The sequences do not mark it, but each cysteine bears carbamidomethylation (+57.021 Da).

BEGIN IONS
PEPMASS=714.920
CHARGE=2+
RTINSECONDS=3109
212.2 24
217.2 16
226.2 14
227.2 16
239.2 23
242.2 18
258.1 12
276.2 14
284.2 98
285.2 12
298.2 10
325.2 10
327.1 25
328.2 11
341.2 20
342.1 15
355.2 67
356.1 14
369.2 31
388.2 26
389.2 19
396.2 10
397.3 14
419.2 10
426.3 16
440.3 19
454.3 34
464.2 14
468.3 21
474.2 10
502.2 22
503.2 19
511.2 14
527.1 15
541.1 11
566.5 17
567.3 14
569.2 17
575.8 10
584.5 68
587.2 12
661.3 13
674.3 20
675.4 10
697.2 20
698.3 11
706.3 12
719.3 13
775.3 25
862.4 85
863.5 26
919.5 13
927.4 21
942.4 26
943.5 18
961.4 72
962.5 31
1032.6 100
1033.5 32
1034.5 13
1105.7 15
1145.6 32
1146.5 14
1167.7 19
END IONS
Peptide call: LGIIAVSTGDLLEK, 99%
Modified residues: none
Monoisotopic mass: 1427.8235 Da
Explained intensity: 50%
Cleavages seen: 9 of 13
Protein match: Polyketide synthase PksN (pksN, O31782)
Protein positions: 4583-4596
Taxon: Bacillus subtilis
Peaks accounted for: y2-H2O 258.1; y2 276.2; b3 284.2; a4 369.2; y7²⁺ 388.2; y3 389.2; b4 397.3; a5 440.3; b5 468.3; y4 502.2; y6 674.3; y6 M+1 675.4; y7 775.3; y8 862.4; y8 M+1 863.5; b10 927.4; y9 961.4; y9 M+1 962.5; y10 1032.6; y10 M+1 1033.5; y11 1145.6; y11 M+1 1146.5

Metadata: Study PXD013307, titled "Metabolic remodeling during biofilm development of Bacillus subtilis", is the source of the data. The sample was obtained from Bacillus subtilis subsp. subtilis NCIB 3610 = ATCC 6051 = DSM 10. Proteolytic enzyme: trypsin. Fragmentation method: HCD. MS2 resolution: low (0.5 m/z tolerance).